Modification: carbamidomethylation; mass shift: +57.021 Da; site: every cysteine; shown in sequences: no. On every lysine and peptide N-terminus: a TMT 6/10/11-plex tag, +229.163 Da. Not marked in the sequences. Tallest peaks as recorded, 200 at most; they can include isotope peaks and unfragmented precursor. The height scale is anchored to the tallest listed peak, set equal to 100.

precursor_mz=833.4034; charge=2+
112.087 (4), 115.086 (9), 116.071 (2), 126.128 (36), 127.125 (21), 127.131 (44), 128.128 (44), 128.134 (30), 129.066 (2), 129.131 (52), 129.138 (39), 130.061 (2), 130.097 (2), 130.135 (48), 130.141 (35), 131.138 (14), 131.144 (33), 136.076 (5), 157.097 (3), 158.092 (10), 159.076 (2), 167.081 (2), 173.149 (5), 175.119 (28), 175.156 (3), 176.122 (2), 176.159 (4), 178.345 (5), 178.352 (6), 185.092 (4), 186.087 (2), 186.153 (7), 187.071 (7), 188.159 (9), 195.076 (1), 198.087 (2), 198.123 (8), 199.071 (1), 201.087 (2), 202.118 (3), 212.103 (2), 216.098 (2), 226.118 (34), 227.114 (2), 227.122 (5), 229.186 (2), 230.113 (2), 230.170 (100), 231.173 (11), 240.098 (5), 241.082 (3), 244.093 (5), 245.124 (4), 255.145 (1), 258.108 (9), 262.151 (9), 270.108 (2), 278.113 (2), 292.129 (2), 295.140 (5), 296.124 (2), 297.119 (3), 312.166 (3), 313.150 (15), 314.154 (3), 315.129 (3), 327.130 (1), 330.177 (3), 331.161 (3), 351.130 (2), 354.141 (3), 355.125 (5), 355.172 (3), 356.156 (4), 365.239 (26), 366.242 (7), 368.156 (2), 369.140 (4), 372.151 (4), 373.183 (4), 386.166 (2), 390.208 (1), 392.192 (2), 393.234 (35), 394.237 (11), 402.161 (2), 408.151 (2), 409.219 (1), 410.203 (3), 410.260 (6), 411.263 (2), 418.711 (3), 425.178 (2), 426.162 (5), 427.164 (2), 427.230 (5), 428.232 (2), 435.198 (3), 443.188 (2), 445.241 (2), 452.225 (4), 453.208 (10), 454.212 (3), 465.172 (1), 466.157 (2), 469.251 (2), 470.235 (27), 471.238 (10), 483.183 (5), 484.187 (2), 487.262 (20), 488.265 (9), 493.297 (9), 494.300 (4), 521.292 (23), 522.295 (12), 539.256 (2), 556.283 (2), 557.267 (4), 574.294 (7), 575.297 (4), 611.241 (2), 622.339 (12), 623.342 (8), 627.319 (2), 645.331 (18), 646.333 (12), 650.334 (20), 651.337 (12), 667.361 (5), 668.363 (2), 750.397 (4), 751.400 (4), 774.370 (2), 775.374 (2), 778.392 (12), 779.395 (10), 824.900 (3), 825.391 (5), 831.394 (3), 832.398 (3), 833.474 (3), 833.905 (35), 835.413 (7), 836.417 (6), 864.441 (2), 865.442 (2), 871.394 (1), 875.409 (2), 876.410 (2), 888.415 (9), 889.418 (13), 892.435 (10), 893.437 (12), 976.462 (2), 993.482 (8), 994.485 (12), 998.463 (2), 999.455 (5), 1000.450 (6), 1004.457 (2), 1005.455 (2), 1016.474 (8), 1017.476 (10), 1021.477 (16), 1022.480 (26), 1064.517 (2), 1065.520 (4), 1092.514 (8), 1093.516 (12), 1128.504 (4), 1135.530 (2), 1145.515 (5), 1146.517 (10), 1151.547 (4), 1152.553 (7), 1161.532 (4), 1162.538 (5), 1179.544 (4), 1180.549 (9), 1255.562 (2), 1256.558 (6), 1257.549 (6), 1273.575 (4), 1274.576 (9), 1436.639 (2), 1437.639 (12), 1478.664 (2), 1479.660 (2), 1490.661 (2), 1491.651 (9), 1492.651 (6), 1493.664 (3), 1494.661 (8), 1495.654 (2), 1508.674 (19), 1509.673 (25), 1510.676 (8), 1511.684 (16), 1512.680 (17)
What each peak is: 175.119 y1 +R, 262.151 y2 +S, 390.208 y3 +Q, 487.262 y4 +P, 574.294 y5 +S, 645.331 y6 +A, 774.370 y7 +E, 831.394 y8 +G, 888.415 y9 +G, 1016.474 y10 +Q, 1145.515 y11 +E, 1273.575 y12 +Q, 393.234 b1 +Y, 521.292 b2 +Q, 650.334 b3 +E, 778.392 b4 +Q, 835.413 b5 +G, 892.435 b6 +G, 1021.477 b7 +E, 1092.514 b8 +A, 1179.544 b9 +S, 158.092 y1-NH3, 245.124 y2-NH3, 373.183 y3-NH3, 469.251 y4-H2O, 470.235 y4-NH3, 556.283 y5-H2O, 557.267 y5-NH3, 627.319 y6-H2O, 871.394 y9-NH3, 998.463 y10-H2O, 999.455 y10-NH3, 1255.562 y12-H2O, 1256.558 y12-NH3, 875.409 b6-NH3, 1004.457 b7-NH3, 1161.532 b9-H2O, 365.239 a1, 493.297 a2, 622.339 a3, 750.397 a4, 864.441 a6, 993.482 a7, 1064.517 a8, 1151.547 a9, 240.098 int. GEA-H2O, 244.093 int. GGE, 258.108 int. GEA, 295.140 int. SPQ-H2O, 297.119 int. EQG-H2O, 313.150 int. SPQ, 315.129 int. EQG, 368.156 int. QEQ-H2O, 372.151 int. EQGG, 386.166 int. QEQ, 443.188 int. QEQG, 112.087 imm(R-NH3), 136.076 imm(Y), 230.170 cleaved tag, 126.128 tag reporter, 127.125 tag reporter, 127.131 tag reporter, 128.128 tag reporter, 128.134 tag reporter, 129.131 tag reporter, 129.138 tag reporter, 130.135 tag reporter, 130.141 tag reporter, 131.138 tag reporter, 131.144 tag reporter, 176.122 y1+i, 231.173 cleaved tag+i, 314.154 int. SPQ+i, 366.242 a1+i, 394.237 b1+i, 471.238 y4-NH3+i, 488.265 y4+i, 494.300 a2+i, 522.295 b2+i, 575.297 y5+i, 623.342 a3+i, 646.333 y6+i, 651.337 b3+i, 751.400 a4+i, 775.374 y7+i, 779.395 b4+i, 836.417 b5+i, 865.442 a6+i, 1000.450 y10-NH3+i, 1017.476 y10+i, 1162.538 b9-H2O+i
Best hit: YQEQGGEASPQSR
How sure: very strong
Alternatives: -
Modifications: only the fixed ones; Theoretical neutral mass: 1664.7957 Da; Precursor error: -2.1 ppm; Backbone bonds with an ion: 12 of 12; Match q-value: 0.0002; Measured neutral mass: 1664.792 Da; Order taken from the database: none

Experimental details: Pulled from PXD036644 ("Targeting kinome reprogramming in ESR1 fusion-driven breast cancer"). The study's record names Homo sapiens and Mus musculus. The sample: material: patient-derived xenograft tumor; clinical group: ER-positive breast cancer; fraction: 05. The sample was digested using trypsin. Fragmentation by HCD; spectra measured on LTQ Orbitrap.